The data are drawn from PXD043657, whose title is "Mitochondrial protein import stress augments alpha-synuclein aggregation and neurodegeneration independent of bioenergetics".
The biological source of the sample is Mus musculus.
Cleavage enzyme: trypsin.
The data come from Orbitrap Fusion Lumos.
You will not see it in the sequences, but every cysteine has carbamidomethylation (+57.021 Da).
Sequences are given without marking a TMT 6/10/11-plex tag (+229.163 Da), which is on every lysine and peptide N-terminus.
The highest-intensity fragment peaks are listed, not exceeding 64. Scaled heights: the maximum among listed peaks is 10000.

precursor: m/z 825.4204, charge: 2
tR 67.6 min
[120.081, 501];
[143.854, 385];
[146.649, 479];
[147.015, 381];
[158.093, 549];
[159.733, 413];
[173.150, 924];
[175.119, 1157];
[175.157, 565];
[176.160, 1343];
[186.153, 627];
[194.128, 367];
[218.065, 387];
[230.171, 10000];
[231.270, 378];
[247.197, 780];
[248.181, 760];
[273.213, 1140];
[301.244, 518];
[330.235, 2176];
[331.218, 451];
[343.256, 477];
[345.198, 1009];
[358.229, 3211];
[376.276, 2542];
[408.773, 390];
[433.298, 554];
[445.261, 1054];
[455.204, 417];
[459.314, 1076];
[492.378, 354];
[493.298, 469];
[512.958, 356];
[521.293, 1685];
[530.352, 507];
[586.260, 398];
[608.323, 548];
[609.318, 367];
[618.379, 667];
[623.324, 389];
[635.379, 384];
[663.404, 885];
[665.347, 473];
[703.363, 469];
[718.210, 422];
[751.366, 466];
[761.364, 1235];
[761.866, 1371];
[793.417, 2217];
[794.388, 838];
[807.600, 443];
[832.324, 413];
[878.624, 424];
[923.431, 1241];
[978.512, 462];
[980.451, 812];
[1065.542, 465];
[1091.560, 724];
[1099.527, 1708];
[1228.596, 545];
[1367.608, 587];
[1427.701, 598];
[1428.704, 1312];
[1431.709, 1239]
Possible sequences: {"QYSGEEGFM[Oxidation]K": "99%"}
Chemical formula: C67[13C]8H114N14[15N]2O23S | Mass error: +5.4 ppm | Backbone bonds with an ion: 8 of 9 | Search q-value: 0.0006 | Taxon: Mus musculus | Order not fixed by the main ion series: F8-M9
Assignments: 376.276 is y1 | 358.229 is b1 | 521.293 is b2 | 608.323 is b3 | 665.347 is b4 | 794.388 is b5 | 923.431 is b6 | 980.451 is b7 | 459.314 is y2-CH4SO | 663.404 is y4-CH4SO | 978.512 is y7-CH4SO | 1065.542 is y8-CH4SO | 330.235 is a1 | 493.298 is a2 | 793.417 is parent-CH4SO++ | 120.081 is Imm-F | 230.171 is tag ion